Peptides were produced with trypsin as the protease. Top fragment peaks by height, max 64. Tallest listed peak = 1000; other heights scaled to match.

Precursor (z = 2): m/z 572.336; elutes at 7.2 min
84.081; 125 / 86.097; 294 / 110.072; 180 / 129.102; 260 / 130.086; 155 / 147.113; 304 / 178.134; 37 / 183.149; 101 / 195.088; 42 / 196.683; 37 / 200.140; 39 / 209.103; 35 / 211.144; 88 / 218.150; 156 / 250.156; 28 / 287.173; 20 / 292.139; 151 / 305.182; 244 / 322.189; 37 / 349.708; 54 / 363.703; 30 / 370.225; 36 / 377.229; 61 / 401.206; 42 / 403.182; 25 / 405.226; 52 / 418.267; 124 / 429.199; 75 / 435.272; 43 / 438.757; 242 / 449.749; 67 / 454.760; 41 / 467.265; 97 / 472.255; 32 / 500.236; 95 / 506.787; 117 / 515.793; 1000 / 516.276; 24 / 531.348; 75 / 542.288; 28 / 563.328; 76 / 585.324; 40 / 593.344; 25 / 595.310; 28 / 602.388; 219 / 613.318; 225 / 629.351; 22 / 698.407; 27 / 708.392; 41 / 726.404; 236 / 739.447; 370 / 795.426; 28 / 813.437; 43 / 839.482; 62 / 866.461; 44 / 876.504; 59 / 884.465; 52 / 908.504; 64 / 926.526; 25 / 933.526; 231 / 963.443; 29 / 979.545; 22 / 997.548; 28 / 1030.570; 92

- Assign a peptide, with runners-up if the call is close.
  IPGHHAIISAK
Confidence: firm

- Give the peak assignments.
  imm K-NH3 84.081 | imm L/I 86.097 | imm H 110.072 | y1-H2O 129.102 | y1-NH3 130.086 | y1 147.113 | a2 183.149 | GH internal 195.088 | y2-H2O 200.140 | HA internal 209.103 | b2 211.144 | y2 218.150 | b3-H2O 250.156 | y3-H2O 287.173 | PGH internal 292.139 | y3 305.182 | HAI internal 322.189 | b7++ 363.703 | y7++ 370.225 | a4 377.229 | GHHA internal 403.182 | b4 405.226 | y4 418.267 | PGHH internal 429.199 | HAII internal 435.272 | y8++ 438.757 | b9-H2O++ 454.760 | y9++ 467.265 | PGHHA internal 500.236 | y10-H2O++ 506.787 | y10++ 515.793 | y5 531.348 | b5 542.288 | prec-H2O++ 563.328 | a6 585.324 | b6-H2O 595.310 | y6 602.388 | b6 613.318 | a7 698.407 | b7-H2O 708.392 | b7 726.404 | y7 739.447 | b8 839.482 | y8 876.504 | b9-H2O 908.504 | b9 926.526 | y9 933.526 | b10-H2O 979.545 | b10 997.548 | y10 1030.570

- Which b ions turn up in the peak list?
  b2, b4, b5, b6, b7, b8, b9 and b10.

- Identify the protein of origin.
  Repressor of RNA polymerase III transcription MAF1 (SMACR_06513, A0A8S8ZFE4), residues 239 to 249.